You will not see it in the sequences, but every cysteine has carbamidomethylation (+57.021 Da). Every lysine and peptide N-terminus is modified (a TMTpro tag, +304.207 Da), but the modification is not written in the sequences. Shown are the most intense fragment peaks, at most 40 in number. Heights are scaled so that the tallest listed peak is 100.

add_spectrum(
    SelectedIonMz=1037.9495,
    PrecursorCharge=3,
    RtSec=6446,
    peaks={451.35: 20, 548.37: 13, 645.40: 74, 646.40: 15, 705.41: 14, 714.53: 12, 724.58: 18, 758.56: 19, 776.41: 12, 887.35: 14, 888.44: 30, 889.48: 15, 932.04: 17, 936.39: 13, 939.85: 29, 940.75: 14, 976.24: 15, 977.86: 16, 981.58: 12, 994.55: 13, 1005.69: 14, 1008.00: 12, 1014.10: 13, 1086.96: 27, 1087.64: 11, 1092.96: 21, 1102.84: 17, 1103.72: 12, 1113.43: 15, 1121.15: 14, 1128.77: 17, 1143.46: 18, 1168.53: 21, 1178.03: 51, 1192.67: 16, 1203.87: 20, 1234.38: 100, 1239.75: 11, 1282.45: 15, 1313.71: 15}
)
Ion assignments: y1 at 451.35 | y2 at 548.37 | y3 at 645.40 | y4 at 758.56 | y15^2 at 1008.00 | b5 at 888.44 | b9 at 1313.71 | b17^2 at 1121.15 | b18^2 at 1178.03 | b19^2 at 1234.38 | b5 isotope at 889.48
Ranking: {"EVIELPLTNPELFQ(+0.98)RVGIIPPK": "weak, 55%", "EVIELPLTN(+0.98)PELFQRVGIIPPK": "very weak, 25%"}
Observed mass: 3110.827 Da

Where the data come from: Organism(s): Homo sapiens. Sample details: material: retina (macular punch inferior to fovea); mixed in multiplex: post-mortem interval 12 h and 18 h, 7 donors; fraction: high pH fraction 32% acetonitrile. Digestion: trypsin. Note that the data were acquired on Orbitrap Eclipse with CID fragmentation. Expect fragment mass errors of up to 0.5 m/z.